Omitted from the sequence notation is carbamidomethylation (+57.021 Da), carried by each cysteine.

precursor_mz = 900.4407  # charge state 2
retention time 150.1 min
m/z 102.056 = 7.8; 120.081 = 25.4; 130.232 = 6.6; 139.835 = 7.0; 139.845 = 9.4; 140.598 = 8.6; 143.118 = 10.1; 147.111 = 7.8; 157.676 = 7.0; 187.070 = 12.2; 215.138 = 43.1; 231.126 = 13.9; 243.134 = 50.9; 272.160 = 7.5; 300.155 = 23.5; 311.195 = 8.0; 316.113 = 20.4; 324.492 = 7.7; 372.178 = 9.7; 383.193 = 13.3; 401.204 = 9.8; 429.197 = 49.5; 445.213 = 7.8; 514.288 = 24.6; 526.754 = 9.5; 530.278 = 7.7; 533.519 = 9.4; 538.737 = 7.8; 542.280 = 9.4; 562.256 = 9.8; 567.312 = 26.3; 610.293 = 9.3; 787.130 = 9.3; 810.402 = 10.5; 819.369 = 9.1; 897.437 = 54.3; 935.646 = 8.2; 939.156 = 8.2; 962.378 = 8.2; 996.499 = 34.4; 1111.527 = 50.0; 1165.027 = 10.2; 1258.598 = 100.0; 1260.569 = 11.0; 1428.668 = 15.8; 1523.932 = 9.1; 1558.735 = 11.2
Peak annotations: 1258.598 = y11 | 897.437 = y8 | 243.134 = b2 | 1111.527 = y10 | 429.197 = b4 | 215.138 = a2 | 996.499 = y9 | 567.312 = y5 | 120.081 = immonium F | 514.288 = a5 | 300.155 = int(EGI) | 316.113 = int(EEG) | 187.070 = int(EG) | 810.402 = y7 | 401.204 = a4 | 372.178 = b3 | 542.280 = b5 | 147.111 = y1 | 102.056 = immonium E
Proposed sequence: IEEGIFDVSNESYGIK (0.99)
Mods: none; Chemical formula: C80H122N18O29; Calculated monoisotopic mass: 1798.8625 Da; Precursor error: +2.4 ppm; Share of listed intensity explained: 69%; Backbone bonds with an ion: 10 of 15; Measured neutral mass: 1798.867 Da

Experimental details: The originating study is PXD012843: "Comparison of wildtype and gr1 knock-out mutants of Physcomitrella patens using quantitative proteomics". This sample is of Physcomitrium patens origin. Sample conditions: material: protonema; treatment: low light; mixed genotypes: wild type background (plastid roGFP2 sensor line) and gr1 knockout. Proteins were proteolysed with trypsin. Acquired on Q Exactive with HCD.